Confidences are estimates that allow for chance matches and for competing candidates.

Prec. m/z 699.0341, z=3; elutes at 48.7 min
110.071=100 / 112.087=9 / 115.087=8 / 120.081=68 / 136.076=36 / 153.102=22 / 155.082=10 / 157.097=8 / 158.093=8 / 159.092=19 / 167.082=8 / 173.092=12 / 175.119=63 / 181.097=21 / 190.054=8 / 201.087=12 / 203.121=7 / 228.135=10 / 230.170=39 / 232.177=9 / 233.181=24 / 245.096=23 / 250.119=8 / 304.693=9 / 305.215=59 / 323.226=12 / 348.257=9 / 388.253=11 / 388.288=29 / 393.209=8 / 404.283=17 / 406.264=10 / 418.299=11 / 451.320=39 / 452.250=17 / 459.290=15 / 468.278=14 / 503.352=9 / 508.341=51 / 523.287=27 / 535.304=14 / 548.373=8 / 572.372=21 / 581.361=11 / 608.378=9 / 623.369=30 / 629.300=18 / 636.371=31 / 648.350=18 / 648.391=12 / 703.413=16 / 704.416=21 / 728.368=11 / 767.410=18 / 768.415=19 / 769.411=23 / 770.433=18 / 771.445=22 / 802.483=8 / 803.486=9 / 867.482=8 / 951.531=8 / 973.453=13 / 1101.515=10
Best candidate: [+304.2071]-M[+15.9949]AIMVQSPM[+15.9949]FDGK[+304.2071] (confidence 95%)
Modifications: a TMTpro tag on the N-terminus, oxidation on M1, oxidation on M9 and a TMTpro tag on K13 | Calculated monoisotopic mass: 2094.0809 Da | Precursor error: -0.2 ppm | Explained intensity: 34% | Bonds covered: 8 of 12 | Species: Homo sapiens | Stretches of unproven order: V5-M9
Peak annotations:
451.32  y1 +K[+304.2071]
508.34  y2 +G
623.37  y3 +D
770.43  y4 +F
452.25  b1 +[+304.2071]-M[+15.9949]
523.29  b2 +A
636.37  b3 +I
767.41  b4 +M
459.29  b2-CH4SO
572.37  b3-CH4SO
703.41  b4-CH4SO
802.48  b5-CH4SO
608.38  a3
120.08  Imm-F
305.22  cleaved tag

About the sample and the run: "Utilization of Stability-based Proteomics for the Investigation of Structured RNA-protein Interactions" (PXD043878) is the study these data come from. The sample was prepared from Homo sapiens. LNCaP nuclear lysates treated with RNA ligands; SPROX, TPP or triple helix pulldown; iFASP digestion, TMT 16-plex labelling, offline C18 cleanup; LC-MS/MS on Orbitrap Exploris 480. Recorded for this sample: strain: LNCaP; material: nuclear lysate. Cleaved with trypsin. Spectra were recorded on Orbitrap Exploris 480 using HCD fragmentation.